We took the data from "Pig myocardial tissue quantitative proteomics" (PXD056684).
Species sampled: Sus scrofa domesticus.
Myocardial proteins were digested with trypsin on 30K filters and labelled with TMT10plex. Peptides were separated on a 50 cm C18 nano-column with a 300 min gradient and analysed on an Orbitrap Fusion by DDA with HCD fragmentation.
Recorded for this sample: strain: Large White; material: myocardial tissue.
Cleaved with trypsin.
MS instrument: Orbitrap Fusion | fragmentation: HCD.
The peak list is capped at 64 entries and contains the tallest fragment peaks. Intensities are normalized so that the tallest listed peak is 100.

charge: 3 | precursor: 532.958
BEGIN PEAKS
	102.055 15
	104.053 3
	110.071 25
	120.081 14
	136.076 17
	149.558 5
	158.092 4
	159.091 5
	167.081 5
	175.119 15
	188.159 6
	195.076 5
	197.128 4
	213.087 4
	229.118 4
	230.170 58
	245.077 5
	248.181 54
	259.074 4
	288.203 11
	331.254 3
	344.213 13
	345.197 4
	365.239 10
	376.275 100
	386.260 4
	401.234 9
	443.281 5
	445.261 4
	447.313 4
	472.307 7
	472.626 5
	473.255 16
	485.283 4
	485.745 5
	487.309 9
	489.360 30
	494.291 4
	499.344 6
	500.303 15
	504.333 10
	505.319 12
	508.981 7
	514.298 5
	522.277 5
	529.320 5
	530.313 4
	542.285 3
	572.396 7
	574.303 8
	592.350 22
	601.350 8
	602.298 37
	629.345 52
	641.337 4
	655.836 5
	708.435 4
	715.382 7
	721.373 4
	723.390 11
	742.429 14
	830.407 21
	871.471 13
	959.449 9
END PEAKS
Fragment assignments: y1 +R = 175.119, y2 +L = 288.203, y4 +PE = 514.298, b2 +[TMT6plex]-EY = 522.277, b5++ +YER = 485.745, b6++ +L = 542.285, y1-NH3 = 158.092, imm(E) = 102.055, imm(Y) = 136.076, intact tag = 230.170
Peptide call: [TMT6plex]-EYYERLPELR
Chance of being right: 0.90
Next best: none close
PTMs: a TMT 6/10/11-plex tag on the N-terminus
Calculated monoisotopic mass: 1595.8510 Da
Matched intensity: 17%
Neutral mass: 1595.852 Da
Likely co-fragmented peptide: [TMT6plex]-NEEIDEM[Oxidation]IK[TMT6plex], 3+, precursor 532.28. Ions: y1 = 376.275, b2 = 473.255, y2 = 489.360, b3 = 602.298, b4 = 715.382, b5 = 830.407, b6 = 959.449